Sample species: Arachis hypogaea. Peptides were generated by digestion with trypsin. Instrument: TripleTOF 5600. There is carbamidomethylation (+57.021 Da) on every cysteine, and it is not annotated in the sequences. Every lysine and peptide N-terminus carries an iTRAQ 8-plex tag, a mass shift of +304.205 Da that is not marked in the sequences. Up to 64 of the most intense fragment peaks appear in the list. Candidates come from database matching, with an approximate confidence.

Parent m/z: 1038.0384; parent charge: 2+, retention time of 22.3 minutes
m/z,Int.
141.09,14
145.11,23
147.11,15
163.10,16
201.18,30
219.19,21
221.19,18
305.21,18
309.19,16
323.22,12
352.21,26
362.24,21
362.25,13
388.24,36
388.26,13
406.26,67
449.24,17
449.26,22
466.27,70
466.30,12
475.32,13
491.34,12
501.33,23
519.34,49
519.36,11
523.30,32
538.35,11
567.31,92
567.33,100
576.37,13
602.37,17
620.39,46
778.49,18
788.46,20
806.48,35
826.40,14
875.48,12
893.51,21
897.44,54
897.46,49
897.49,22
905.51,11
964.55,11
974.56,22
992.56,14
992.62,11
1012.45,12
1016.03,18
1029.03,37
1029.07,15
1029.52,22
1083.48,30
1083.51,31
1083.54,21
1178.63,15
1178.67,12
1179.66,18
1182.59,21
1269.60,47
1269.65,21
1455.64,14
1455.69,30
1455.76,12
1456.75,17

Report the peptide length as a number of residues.
Residue count: 17.

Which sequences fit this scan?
{"TLTWSVADASGDTPPPR": "very high"}

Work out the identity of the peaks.
567.33 y5
466.27 y4
406.26 b1
897.44 y9
519.34 b2
1269.60 y13
620.39 b3
1029.03 p-18(2+)
806.48 b4
1083.51 y11
1455.69 y14
501.33 b2-18
974.56 b6-18
1029.52 p-17(2+)
449.26 y4-17
1182.59 y12
893.51 b5
788.46 b4-18
305.21 whole tag
1178.63 b8
826.40 y8
992.56 b6
875.48 b5-18
1012.45 y10

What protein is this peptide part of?
Nitrile-specifier protein (Ahy_B04g068970, A0A444ZBG5), residues 57 to 73.

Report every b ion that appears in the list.
b1, b2, b3, b4, b5, b6 and b8.

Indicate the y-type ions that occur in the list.
y4, y5, y8, y9, y10, y11, y12, y13 and y14.